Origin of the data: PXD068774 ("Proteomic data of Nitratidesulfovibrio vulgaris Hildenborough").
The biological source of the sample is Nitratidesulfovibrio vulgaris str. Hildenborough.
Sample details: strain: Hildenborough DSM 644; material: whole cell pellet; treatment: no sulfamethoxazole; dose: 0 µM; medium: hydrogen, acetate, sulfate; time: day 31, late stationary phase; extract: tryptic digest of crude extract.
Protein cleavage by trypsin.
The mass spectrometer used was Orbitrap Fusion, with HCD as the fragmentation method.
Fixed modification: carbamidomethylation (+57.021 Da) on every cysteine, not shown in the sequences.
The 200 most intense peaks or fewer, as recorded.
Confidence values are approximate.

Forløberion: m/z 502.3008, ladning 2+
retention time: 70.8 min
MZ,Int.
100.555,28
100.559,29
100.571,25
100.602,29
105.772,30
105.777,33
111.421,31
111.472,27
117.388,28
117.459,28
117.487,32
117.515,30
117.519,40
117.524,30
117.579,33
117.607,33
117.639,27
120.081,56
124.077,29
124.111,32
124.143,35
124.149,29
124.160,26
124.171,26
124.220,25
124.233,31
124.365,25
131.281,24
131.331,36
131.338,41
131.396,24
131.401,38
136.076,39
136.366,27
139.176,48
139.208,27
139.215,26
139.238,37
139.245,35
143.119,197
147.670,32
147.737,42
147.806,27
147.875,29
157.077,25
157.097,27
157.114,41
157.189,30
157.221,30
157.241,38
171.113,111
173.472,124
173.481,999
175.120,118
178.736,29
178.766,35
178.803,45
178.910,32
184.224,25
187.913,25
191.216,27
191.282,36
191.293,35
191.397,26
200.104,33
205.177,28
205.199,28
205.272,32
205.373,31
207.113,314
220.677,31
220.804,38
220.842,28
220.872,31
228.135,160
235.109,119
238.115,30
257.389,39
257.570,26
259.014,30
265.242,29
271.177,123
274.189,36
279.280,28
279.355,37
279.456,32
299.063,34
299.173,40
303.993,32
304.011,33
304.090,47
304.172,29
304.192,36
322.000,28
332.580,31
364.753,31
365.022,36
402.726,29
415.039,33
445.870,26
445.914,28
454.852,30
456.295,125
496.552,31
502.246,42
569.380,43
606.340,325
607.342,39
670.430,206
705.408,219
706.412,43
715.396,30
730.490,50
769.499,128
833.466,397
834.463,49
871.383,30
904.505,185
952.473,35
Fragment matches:
175.120	y_1 +R
456.295	y_4 +PAL
569.380	y_5 +L
670.430	y_6 +T
769.499	y_7 +V
235.109	b_2 +SF
271.177	y_2-NH3
207.113	a_2
120.081	immonium F
Leading candidate: SFVTLPALR (firm, 99%)
Mods: none
Molecular formula: C47H78N12O12
Error: +0.8 ppm
Share of listed intensity explained: 17%
Backbone bonds with an ion: 5 of 8
Observed mass: 1002.587 Da
Order taken from the database: S1-F2, P6-L8
Another precursor seems to contribute: VAGAVGFNLR/2 at m/z 502.29, with b_2 171.113, b_3 228.135, b_4 299.173, y_5 606.340, y_6 705.408, y_8 833.466, y_9 904.505